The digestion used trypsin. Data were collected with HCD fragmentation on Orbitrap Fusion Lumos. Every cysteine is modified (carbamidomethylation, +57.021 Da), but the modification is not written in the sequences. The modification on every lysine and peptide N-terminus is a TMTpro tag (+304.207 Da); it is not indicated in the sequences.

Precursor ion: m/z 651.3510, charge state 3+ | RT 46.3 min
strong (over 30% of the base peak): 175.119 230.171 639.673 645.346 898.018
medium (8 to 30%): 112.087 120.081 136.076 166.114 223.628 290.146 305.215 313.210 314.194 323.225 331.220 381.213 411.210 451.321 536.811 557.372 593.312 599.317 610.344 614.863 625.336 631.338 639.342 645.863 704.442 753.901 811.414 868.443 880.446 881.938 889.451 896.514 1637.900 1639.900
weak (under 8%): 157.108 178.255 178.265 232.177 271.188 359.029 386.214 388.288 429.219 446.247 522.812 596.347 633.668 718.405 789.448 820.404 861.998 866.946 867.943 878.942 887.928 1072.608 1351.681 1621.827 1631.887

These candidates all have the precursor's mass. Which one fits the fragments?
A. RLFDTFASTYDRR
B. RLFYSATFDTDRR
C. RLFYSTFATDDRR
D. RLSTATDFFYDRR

C - RLFYSTFATDDRR.

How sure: 0.99
Assigned peaks: 175.119 -> y1, 645.346 -> precursor-H2O(3+), 331.220 -> y2, 811.414 -> b11(2+), 753.901 -> b10(2+), 166.114 -> y2(2+), 610.344 -> b7(2+), 305.215 -> intact tag, 120.081 -> imm(F), 645.863 -> b8(2+), 704.442 -> b3-NH3, 223.628 -> y3(2+), 136.076 -> imm(Y), 536.811 -> b6(2+), 314.194 -> y2-NH3, 313.210 -> y2-H2O, 112.087 -> imm(R-NH3), 557.372 -> b2-NH3, 1621.827 -> b11, 429.219 -> y3-NH3, 446.247 -> y3, 157.108 -> y1-H2O, 1072.608 -> b6